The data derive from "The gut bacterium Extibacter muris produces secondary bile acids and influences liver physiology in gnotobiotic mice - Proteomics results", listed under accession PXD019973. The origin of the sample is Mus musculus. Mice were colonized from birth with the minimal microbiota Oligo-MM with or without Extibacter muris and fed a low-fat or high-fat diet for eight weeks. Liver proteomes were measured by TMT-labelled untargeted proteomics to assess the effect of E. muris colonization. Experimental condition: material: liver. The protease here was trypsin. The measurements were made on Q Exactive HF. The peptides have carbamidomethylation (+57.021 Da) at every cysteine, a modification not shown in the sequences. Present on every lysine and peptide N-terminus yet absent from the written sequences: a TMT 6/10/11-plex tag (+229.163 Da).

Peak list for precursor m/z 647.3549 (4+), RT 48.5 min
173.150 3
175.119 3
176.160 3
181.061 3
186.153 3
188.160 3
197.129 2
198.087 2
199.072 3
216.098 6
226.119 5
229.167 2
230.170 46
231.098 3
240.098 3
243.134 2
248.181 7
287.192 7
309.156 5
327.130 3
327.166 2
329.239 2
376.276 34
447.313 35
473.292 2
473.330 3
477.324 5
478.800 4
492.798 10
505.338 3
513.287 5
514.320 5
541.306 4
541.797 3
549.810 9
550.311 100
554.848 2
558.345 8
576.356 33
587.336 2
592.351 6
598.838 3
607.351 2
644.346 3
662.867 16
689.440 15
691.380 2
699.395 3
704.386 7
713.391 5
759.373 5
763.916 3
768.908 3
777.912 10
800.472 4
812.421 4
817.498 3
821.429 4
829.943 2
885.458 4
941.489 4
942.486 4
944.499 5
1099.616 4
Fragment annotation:
ion	m/z
b6 2+	550.311
tag ion	230.170
y2	447.313
y1	376.276
y3	576.356
b8 2+	662.867
y4	689.440
b5 2+	492.798
b10 2+	777.912
y3-H2O	558.345
b9-H2O 2+	704.386
b1	287.192
internal-SQ	216.098
b9 2+	713.391
b3	513.287
internal-PQ	226.119
internal-PQT-H2O	309.156
b11-H2O 2+	812.421
b6	1099.616
y5-NH3	800.472
b11 2+	821.429
b12 2+	885.458
b6-H2O 2+	541.306
internal-TE	231.098
b6-NH3 2+	541.797
b7 2+	598.838
b10-H2O 2+	768.908
y5	817.498
internal-NKD	587.336
internal-LE	243.134
internal-PQT	327.166
internal-SQ-H2O	198.087
internal-KD	473.292
Best candidate: GPENKDPQTESQQLEAK
Reliability: 0.99
Calculated mass: 2585.3905 Da; Share of listed intensity explained: 78%; Protein match: BAG family molecular chaperone regulator 3 (Bag3, Q9JLV1); Location: 541-557; Residues the ladder does not order: P2-E3, N4-K5